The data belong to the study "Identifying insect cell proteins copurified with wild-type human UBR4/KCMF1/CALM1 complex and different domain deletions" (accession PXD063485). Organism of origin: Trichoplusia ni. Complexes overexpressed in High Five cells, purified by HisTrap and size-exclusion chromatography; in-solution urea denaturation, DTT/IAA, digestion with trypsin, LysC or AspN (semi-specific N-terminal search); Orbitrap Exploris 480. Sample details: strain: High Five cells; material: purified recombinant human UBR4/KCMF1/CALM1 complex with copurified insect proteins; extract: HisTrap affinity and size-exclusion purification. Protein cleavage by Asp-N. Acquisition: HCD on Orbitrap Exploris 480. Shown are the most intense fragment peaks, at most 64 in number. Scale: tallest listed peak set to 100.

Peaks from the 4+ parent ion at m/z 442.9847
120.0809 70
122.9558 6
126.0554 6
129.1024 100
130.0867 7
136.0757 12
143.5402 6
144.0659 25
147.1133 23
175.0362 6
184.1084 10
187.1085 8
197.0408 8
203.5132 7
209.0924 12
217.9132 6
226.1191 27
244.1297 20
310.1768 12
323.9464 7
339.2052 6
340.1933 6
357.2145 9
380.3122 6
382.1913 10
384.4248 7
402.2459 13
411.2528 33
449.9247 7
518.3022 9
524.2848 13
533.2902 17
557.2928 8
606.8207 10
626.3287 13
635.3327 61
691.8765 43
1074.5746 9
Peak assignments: imm. F = 120.0809; y1-H2O = 129.1024; y1-NH3 = 130.0867; imm. Y = 136.0757; b1 = 144.0659; y1 = 147.1133; internal DK = 244.1297; y2 = 310.1768; internal DKL = 357.2145; y6++ = 411.2528; y8-H2O++ = 524.2848; y8++ = 533.2902; b5 = 557.2928; y9++ = 606.8207; y10-H2O++ = 626.3287; y10++ = 635.3327; y11++ = 691.8765
Best match: (ac)-TDKLGFEDLRNKYK, 0.99
PTMs: acetylation on the N-terminus | Monoisotopic mass: 1767.9155 Da | Share of listed intensity explained: 72% | Bonds covered: 8 of 13 | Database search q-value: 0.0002 | From protein: THO complex subunit 1 (LOC113497534, A0A7E5VXS5) | Location: 2-15 | Observed mass: 1767.910 Da | Residues whose order the peaks leave open: D2-K3, E7-D8, L9-K12